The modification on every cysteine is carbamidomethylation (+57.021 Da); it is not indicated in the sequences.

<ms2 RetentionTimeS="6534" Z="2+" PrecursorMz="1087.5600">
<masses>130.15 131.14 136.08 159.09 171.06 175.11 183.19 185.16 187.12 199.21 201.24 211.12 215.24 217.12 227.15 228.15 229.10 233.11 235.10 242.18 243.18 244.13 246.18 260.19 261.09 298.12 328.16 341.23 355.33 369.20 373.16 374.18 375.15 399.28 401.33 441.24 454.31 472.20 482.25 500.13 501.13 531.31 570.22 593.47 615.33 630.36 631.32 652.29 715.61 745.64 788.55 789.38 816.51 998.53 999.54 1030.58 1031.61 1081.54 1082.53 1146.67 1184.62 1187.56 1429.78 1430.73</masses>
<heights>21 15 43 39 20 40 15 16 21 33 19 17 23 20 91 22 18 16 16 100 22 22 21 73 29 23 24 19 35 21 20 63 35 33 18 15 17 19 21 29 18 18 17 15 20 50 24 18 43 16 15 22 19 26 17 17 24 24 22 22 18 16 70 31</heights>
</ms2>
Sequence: SATLPEFPWDTLADVTALAR
Posterior probability: 99%
Could also be: none
Modifications: none; Precursor mass error: -0.0 ppm; Matched intensity: 30%; Bond coverage: 10 of 19; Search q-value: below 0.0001; Protein match: Aminotransferase (MSMEG_5121, A0R2I0); Taxon: Mycolicibacterium smegmatis
Annotated peaks: 175.11: y1, 246.18: y2, 531.31: y5, 630.36: y6, 816.51: y8, 1030.58: y10, 788.55: y14++, 260.19: b3, 373.16: b4, 1429.78: b13, 341.23: y3-H2O, 242.18: b3-H2O, 631.32: y6 isotope, 1430.73: b13 isotope

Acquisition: The sample comes from Mycolicibacterium smegmatis. Experimental condition: material: whole cells; medium: Middlebrook 7H9; time: mid-exponential phase (OD600 0.8); genotype: wild type. Protein cleavage by trypsin. Measured on Orbitrap Fusion. MS2 resolution: low (0.5 m/z tolerance).